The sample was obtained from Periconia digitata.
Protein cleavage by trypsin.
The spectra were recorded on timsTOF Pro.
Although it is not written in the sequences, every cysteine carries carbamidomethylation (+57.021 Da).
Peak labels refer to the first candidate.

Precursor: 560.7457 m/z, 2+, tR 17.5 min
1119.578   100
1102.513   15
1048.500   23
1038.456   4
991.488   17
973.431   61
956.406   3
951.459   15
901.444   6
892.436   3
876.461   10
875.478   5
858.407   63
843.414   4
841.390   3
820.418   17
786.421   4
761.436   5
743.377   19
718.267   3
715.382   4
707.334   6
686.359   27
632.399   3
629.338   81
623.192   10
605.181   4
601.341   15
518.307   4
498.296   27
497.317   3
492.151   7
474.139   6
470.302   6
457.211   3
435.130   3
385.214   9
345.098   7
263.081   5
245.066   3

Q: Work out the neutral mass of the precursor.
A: 1119.477 Da, calculated as (m/z − 1.00728) × 2.

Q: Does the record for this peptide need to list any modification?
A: None.

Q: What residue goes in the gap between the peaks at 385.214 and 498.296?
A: The observed gap, 113.082, agrees with the residue mass of leucine or isoleucine (L/I), 113.084.

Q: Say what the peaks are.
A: y2 (263.081); y4 (435.130); y5 (492.151); y6 (623.192); b3 (385.214); b4 (498.296); b5 (629.338); b6 (686.359); b7 (743.377); b8 (858.407); b9 (973.431); y5-18 (474.139); y6-18 (605.181); y7-18 (718.267); b9-17 (956.406); a4 (470.302); a5 (601.341); a7 (715.382); internal-GGDD (345.098)

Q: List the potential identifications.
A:
1) RVELMGGDDE | 99%

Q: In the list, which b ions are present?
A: b3, b4, b5, b6, b7, b8 and b9.

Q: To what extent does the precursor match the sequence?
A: Theoretical m/z = 560.7506, thus error = -8.7 ppm.

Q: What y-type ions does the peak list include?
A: y2, y4, y5 and y6.